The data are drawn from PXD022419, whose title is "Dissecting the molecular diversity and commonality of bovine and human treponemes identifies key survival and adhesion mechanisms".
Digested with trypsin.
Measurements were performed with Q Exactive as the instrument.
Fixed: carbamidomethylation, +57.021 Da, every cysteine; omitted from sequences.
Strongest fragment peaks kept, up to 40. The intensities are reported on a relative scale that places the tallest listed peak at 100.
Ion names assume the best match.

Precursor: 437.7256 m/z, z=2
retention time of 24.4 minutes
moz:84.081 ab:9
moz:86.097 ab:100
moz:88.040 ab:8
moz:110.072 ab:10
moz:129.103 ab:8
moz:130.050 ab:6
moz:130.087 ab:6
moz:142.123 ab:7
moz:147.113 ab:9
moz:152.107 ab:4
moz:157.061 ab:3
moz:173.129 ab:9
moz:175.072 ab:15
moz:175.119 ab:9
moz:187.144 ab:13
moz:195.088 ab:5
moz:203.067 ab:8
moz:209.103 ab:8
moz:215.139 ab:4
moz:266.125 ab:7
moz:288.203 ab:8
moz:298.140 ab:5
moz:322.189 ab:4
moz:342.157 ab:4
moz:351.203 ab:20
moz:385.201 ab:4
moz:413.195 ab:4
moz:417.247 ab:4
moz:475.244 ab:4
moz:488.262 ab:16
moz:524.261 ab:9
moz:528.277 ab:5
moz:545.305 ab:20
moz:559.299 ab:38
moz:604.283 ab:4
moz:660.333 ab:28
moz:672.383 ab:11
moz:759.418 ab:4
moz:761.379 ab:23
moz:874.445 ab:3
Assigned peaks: y1 (147.113) | y3 (351.203) | y4 (488.262) | y5 (559.299) | y6 (672.383) | y7 (759.418) | b2 (203.067) | y1-H2O (129.103) | y1-NH3 (130.087) | b3-H2O (298.140) | a1 (88.040) | a2 (175.072) | parent (874.445) | int(HG) (195.088) | int(AH) (209.103) | int(AHG) (266.125) | int(IAH) (322.189) | int(HGF) (342.157) | int(AHGF) (413.195) | immonium K-NH3 (84.081) | immonium L/I (86.097) | immonium H (110.072)
Likeliest peptide: DSIAHGFK
P(correct): 0.99
PTMs: none
Molecular formula: C39H59N11O12
Calculated monoisotopic mass: 873.4345 Da
Intensity explained: 65%
Precursor neutral mass: 873.437 Da